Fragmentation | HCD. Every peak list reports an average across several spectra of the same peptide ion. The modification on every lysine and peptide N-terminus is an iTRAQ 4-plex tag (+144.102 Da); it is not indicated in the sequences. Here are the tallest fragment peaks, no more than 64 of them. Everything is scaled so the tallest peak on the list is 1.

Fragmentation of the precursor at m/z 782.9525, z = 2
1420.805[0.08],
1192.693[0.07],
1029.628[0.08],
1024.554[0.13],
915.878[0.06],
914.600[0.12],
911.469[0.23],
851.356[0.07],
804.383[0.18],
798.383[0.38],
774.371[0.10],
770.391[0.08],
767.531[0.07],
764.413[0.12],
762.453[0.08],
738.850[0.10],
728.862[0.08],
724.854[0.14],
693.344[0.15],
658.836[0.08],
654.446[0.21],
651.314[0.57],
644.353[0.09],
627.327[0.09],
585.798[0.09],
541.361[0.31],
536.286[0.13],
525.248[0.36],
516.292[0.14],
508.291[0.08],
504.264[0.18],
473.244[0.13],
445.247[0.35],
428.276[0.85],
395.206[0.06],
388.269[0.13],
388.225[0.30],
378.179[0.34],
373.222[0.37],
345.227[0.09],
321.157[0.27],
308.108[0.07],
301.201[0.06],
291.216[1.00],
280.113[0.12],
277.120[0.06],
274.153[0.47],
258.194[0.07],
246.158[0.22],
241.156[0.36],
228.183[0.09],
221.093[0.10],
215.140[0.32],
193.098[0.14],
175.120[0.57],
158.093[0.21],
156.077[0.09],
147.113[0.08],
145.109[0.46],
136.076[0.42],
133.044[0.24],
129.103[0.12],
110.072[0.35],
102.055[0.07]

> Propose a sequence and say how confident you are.
EVYDFILLHK (99%)

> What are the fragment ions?
ion	m/z
immonium E	102.055
immonium H	110.072
immonium Y	136.076
cleaved tag	145.109
a1	246.158
b1	274.153
y1	291.216
a2	345.227
b2	373.222
y2	428.276
a3	508.291
b3	536.286
y3	541.361
b4	651.314
y4	654.446
y5	767.531
a5	770.391
b5	798.383
b6	911.469
y6	914.600
b7	1024.554
y7	1029.628
y8	1192.693

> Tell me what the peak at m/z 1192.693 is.
Ion y8 is the peak at m/z 1192.693: the last 8 residues (YDFILLHK), charge 1+.

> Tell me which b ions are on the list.
b1, b2, b3, b4, b5, b6 and b7.

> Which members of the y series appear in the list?
y1, y2, y3, y4, y5, y6, y7 and y8.